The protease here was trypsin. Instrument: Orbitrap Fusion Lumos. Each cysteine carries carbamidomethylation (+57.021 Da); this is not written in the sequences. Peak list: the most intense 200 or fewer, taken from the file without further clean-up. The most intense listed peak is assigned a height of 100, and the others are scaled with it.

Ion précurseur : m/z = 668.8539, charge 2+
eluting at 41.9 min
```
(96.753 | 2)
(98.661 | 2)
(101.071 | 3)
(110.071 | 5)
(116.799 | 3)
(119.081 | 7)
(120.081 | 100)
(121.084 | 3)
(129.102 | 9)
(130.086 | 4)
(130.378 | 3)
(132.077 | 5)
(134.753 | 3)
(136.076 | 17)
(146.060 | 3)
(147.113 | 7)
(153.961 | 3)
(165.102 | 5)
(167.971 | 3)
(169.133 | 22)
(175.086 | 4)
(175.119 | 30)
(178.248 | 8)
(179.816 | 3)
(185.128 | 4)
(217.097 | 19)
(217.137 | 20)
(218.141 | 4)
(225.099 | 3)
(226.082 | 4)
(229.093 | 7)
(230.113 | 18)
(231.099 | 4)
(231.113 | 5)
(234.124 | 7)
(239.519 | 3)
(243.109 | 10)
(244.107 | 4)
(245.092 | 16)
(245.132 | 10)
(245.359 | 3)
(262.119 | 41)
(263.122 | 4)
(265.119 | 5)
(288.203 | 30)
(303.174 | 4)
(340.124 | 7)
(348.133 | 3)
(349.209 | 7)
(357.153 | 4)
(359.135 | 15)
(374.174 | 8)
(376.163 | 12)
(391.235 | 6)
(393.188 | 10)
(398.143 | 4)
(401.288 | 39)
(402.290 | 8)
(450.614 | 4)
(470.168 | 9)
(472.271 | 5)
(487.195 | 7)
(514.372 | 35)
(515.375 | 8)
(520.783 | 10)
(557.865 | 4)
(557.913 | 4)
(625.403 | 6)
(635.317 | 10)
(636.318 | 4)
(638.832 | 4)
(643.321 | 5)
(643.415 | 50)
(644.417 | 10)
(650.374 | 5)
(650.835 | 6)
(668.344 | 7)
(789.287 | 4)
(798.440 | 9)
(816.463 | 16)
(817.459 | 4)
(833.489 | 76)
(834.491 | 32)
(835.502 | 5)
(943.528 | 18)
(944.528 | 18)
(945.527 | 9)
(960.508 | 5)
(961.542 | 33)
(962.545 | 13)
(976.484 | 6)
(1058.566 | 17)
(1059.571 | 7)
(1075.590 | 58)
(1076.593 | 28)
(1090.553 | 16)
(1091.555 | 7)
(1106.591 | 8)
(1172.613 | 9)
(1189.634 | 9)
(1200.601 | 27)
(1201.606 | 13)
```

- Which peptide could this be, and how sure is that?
  #1 FNNQW(kyn)EIIIR (0.90)

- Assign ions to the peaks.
  Q immonium	101.071
F immonium	120.081
F immonium 13C	121.084
y1	175.119
internal NN	229.093
a2	234.124
internal NQ	243.109
b2-H2O	244.107
b2-NH3	245.092
b2	262.119
b2 13C	263.122
y2	288.203
internal NNQ	357.153
b3-NH3	359.135
b3	376.163
y3	401.288
y3 13C	402.290
y7-H2O++	472.271
b4-NH3	487.195
y4	514.372
y4 13C	515.375
y5-H2O	625.403
y5	643.415
y5 13C	644.417
y6-NH3	816.463
y6-NH3 13C	817.459
y6	833.489
y6 13C	834.491
y6 13C2	835.502
y7-NH3	944.528
y7-NH3 13C	945.527
y7	961.542
y7 13C	962.545
y8-NH3	1058.566
y8-NH3 13C	1059.571
y8	1075.590
y8 13C	1076.593
y9-NH3	1172.613
y9	1189.634

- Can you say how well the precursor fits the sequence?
  m/z (calc) = 668.8540; error = -0.2 ppm.

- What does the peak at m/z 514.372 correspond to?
  The peak at m/z 514.372 is y4: the last 4 residues (IIIR), charge 1+.

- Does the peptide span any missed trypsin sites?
  No site was missed.

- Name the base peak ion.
  That peak, m/z 120.081, is F immonium: the immonium ion of phenylalanine.